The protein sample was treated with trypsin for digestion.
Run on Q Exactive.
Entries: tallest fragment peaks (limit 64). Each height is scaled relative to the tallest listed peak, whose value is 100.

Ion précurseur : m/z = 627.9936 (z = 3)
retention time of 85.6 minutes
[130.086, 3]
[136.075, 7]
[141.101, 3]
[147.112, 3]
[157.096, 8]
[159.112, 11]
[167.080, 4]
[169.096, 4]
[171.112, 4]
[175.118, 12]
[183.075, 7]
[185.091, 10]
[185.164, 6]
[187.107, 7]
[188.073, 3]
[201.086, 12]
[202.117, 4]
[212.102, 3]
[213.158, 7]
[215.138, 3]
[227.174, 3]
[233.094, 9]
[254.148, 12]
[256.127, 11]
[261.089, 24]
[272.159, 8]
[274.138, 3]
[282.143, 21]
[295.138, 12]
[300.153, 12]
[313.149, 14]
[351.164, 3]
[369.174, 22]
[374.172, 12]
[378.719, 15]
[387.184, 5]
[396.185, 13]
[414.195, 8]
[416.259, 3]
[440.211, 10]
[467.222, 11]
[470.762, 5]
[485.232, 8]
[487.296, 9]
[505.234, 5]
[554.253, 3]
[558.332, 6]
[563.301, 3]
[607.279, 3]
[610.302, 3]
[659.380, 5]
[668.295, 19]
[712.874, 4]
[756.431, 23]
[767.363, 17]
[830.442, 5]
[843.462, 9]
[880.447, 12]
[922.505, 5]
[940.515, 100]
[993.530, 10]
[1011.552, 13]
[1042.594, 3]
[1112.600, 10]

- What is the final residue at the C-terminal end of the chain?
  That is arginine (R).

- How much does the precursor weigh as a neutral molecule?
  Take the m/z, subtract 1.00728, multiply what remains by 3, and you get 1880.959 Da.

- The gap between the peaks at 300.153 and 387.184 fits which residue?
  Difference 87.031, in line with serine (S) (residue mass 87.032).

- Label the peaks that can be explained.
  m/z 141.101: internal AP-CO
m/z 157.096: internal PS-CO
m/z 159.112: internal SV-CO
m/z 167.080: internal PS-H2O
m/z 169.096: internal AP
m/z 175.118: y1
m/z 183.075: b2-H2O
m/z 185.091: internal PS
m/z 187.107: internal SV
m/z 201.086: b2
m/z 256.127: internal SAP
m/z 272.159: a3
m/z 274.138: internal SVS
m/z 282.143: b3-H2O
m/z 295.138: internal PSQ-H2O
m/z 300.153: b3
m/z 313.149: internal PSQ
m/z 369.174: b4-H2O
m/z 378.719: y7++
m/z 387.184: b4
m/z 414.195: internal PSQT
m/z 416.259: y3
m/z 440.211: b5-H2O
m/z 470.762: y9++
m/z 485.232: internal PSQTA
m/z 487.296: y4
m/z 558.332: y5
m/z 659.380: y6
m/z 712.874: y14++
m/z 756.431: y7
m/z 843.462: y8
m/z 922.505: y9-H2O
m/z 940.515: y9
m/z 1011.552: y10
m/z 1112.600: y11

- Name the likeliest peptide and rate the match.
  (ac)-ASVSAPSQTAPSPTAALQR
Probability: 99%

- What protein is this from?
  Staphylococcal nuclease domain-containing protein (SND1, A0A671Z3A8), residues 2 to 20.